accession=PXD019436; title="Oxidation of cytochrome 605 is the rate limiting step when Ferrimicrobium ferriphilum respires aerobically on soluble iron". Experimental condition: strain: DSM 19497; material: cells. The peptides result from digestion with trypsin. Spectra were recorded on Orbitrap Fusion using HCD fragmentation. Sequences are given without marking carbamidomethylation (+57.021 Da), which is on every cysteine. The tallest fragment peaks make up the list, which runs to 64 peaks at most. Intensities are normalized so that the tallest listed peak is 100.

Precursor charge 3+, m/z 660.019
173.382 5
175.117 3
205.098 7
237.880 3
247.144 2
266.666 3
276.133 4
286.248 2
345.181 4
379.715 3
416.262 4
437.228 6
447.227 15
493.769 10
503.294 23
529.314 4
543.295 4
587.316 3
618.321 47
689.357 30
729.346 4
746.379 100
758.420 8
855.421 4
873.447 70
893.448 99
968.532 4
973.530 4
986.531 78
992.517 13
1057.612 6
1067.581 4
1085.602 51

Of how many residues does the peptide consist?
Its length is 18 residues.

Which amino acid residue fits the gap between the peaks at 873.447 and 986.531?
Here the gap is 113.084, a match for leucine or isoleucine (L/I) with its residue mass of 113.084.

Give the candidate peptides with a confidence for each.
KWTATAVDLVFGAN[Deamidated]SQLR
Estimated probability: 99%
Other candidates: none

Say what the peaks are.
y1 (175.12), internal-FG (205.10), internal-VF (247.14), internal-FGA (276.13), y6^2+ (345.18), b7^2+ (379.72), y3 (416.26), b8^2+ (437.23), y8^2+ (447.23), b9^2+ (493.77), y4 (503.29), y5 (618.32), y6 (689.36), y7-17 (729.35), y7 (746.38), b7 (758.42), b8 (873.45), y8 (893.45), b9 (986.53), y9 (992.52), b10-18 (1067.58), b10 (1085.60)

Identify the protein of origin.
Catalase-peroxidase (katG, A0A0D8FQQ1), residues 681 to 698.

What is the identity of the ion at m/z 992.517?
Assignment for m/z 992.517: y9, i.e. the last 9 residues (VFGANSQLR), charge 1+.

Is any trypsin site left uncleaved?
Yes, 1; the enzyme did not cut after K1.